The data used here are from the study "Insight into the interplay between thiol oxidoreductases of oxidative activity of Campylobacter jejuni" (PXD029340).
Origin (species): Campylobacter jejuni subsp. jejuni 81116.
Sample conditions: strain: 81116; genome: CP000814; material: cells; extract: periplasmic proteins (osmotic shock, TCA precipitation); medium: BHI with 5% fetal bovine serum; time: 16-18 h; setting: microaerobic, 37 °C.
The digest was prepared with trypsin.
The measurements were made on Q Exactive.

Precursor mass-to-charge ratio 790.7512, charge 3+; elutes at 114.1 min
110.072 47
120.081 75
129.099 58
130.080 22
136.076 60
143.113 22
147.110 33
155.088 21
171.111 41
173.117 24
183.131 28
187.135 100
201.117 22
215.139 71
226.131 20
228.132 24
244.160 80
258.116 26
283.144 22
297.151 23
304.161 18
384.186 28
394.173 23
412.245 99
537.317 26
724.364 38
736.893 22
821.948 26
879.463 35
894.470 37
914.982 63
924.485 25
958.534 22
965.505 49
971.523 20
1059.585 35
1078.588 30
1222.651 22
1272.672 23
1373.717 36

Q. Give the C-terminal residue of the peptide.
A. Lysine, K.

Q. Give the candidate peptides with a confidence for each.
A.
- LGGNSLADAVVTGHLAGIGATNYAK (very high)

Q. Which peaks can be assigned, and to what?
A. [(110.072, "H immonium"), (136.076, "Y immonium"), (147.110, "y1"), (171.111, "b2"), (228.132, "b3"), (724.364, "y7"), (736.893, "y15^2"), (821.948, "y17^2"), (879.463, "y18^2"), (894.470, "y9"), (914.982, "y19^2"), (965.505, "y10"), (971.523, "y20^2"), (1078.588, "y11"), (1272.672, "y13"), (1373.717, "y14")]

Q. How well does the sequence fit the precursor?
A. The error is -0.9 ppm relative to the theoretical m/z of 790.7519.

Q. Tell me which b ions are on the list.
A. b2 and b3.

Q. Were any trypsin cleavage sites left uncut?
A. No, none.